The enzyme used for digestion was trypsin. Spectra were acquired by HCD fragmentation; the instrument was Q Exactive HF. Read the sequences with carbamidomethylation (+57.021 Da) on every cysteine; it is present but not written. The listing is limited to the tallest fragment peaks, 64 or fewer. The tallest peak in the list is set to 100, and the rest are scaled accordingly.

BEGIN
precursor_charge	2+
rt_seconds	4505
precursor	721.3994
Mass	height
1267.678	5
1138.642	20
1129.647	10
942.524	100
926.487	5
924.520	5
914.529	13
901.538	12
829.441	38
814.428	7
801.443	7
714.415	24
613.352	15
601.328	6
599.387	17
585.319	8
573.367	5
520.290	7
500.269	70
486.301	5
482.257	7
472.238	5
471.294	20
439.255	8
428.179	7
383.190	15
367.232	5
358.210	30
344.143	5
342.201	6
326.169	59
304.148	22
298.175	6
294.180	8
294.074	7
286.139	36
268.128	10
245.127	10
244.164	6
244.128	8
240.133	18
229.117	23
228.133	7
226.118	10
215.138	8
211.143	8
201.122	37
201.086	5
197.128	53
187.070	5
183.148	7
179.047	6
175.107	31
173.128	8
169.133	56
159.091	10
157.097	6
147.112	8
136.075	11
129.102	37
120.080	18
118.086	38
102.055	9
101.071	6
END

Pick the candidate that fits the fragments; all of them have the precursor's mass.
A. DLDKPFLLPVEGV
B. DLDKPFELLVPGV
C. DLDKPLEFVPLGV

The answer is DLDKPFLLPVEGV, option A.

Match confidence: 99%
Peaks accounted for:
- 102.055: immonium E
- 118.086: y1
- 120.080: immonium F
- 157.097: y2-H2O
- 169.133: PV-CO internal
- 175.107: y2
- 183.148: LP-CO internal
- 187.070: EG internal
- 197.128: PV internal
- 201.122: a2
- 211.143: LP internal
- 229.117: b2
- 244.128: DK internal
- 245.127: PF internal
- 286.139: y3-H2O
- 304.148: y3
- 326.169: PVE internal
- 344.143: b3
- 358.210: PFL internal
- 383.190: PVEG internal
- 439.255: LPVE internal
- 471.294: PFLL internal
- 472.238: b4
- 482.257: y5-H2O
- 486.301: KPFL internal
- 500.269: y5
- 520.290: b9++
- 613.352: y6
- 801.443: a7
- 829.441: b7
- 914.529: a8
- 924.520: b8-H2O
- 942.524: b8
- 1138.642: b10
- 1267.678: b11